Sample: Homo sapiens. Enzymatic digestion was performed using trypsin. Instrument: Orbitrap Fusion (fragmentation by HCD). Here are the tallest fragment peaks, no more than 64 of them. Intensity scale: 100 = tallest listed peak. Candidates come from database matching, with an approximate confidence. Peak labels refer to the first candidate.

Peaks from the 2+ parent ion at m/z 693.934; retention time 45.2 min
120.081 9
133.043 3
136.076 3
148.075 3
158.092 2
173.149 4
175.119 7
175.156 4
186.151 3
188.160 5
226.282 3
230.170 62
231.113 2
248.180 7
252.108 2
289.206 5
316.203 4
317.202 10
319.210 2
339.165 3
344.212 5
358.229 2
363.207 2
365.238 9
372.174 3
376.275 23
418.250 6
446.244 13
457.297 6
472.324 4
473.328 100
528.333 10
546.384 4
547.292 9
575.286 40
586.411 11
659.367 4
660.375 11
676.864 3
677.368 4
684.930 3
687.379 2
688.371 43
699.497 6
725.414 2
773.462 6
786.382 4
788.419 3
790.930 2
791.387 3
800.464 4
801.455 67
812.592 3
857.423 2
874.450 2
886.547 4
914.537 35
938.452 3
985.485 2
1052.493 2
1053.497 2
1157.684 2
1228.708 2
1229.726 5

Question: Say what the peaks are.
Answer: 230.17: tag ion; 289.21: a1+; 317.20: b1+; 372.17: internal-EEI; 376.28: y1+; 418.25: a2+; 446.24: b2+; 473.33: y2+; 547.29: a3+; 575.29: b3+; 586.41: y3+; 660.38: a4+; 684.93: prec-H2O++; 688.37: b4+; 699.50: y4+; 773.46: a5+; 801.46: b5+; 886.55: a6+; 914.54: b6+

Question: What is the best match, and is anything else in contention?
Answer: [TMT6plex]-SEEILIPK[TMT6plex]
Confidence: 99%